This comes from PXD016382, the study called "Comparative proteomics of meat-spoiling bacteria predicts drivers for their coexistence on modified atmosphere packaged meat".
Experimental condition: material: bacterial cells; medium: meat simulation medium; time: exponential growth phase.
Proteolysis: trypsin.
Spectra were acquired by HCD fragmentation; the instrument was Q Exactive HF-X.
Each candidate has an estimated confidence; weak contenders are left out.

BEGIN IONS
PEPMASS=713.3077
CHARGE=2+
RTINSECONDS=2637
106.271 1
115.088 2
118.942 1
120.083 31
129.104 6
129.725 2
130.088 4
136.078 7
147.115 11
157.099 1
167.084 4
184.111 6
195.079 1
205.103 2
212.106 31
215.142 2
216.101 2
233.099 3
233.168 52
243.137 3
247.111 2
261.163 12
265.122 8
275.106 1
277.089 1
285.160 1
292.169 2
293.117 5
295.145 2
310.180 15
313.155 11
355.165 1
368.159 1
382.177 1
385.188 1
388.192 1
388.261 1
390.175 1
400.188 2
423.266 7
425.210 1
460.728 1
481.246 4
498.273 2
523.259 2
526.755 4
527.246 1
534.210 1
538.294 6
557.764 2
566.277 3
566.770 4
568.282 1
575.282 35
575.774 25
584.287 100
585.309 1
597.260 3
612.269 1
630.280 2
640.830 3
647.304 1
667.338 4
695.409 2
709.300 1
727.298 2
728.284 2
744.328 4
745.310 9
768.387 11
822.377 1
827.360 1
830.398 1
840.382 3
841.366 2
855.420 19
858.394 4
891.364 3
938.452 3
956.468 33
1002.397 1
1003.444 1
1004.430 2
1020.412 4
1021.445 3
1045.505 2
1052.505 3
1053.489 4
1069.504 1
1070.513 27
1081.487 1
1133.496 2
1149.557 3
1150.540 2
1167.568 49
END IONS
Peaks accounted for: y1 +K 147.12, y2 +Y 310.18, y3 +D 425.21, y5 +GD 597.26, y6 +F 744.33, y7 +M(ox) 891.36, y8 +E 1020.41, y9 +I 1133.50, b2 +EY 293.12, y1-H2O 129.10, y1-NH3 130.09, y2-H2O 292.17, y6-NH3 727.30, y8-H2O 1002.40, y9-CH4SO 1069.50, b2-H2O 275.11, b3-H2O 388.19, b7-CH4SO 822.38, a2 265.12, immonium F 120.08, immonium Y 136.08
Matches: {"EYIEM(ox)FGDDYK": "confident, 99%"}
PTMs: oxidation on M5; Molecular formula: C64H88N12O23S; Theoretical neutral mass: 1424.5806 Da; Precursor error: +14.2 ppm; Matched intensity: 17%; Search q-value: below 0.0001; Order not fixed by the main ion series: E1-Y2, G7-D8